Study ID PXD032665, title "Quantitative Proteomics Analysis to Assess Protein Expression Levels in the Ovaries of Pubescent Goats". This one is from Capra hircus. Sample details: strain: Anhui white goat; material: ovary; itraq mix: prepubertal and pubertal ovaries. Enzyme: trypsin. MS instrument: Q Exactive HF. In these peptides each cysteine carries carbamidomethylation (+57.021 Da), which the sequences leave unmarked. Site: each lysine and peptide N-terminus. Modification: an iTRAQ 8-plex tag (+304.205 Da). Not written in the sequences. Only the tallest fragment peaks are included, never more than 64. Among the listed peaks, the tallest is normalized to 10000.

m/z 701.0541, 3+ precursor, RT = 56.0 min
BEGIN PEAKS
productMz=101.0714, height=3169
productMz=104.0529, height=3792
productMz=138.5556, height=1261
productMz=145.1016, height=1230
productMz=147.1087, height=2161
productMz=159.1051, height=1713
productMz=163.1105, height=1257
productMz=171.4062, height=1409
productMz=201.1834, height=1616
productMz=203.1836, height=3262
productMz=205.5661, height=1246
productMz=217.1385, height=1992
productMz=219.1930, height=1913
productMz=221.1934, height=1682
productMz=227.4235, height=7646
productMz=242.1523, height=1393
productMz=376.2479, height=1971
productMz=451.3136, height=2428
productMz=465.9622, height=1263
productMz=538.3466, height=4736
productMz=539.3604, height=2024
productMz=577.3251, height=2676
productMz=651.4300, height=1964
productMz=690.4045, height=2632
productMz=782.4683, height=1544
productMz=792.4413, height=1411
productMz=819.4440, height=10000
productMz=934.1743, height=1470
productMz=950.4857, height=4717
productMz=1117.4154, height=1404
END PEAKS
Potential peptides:
* AGGSLEMLQQMISK	99%
Modifications: only the fixed ones; Formula: C76[13C]14H157N23[15N]2O27S2; Mass error: -6.1 ppm; Intensity explained: 51%; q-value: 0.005; Measured neutral mass: 2100.140 Da
Ion assignments: 451.3136 y1, 538.3466 y2, 651.4300 y3, 782.4683 y4, 376.2479 b1, 577.3251 b4, 690.4045 b5, 819.4440 b6, 950.4857 b7, 101.0714 Imm-Q, 104.0529 Imm-M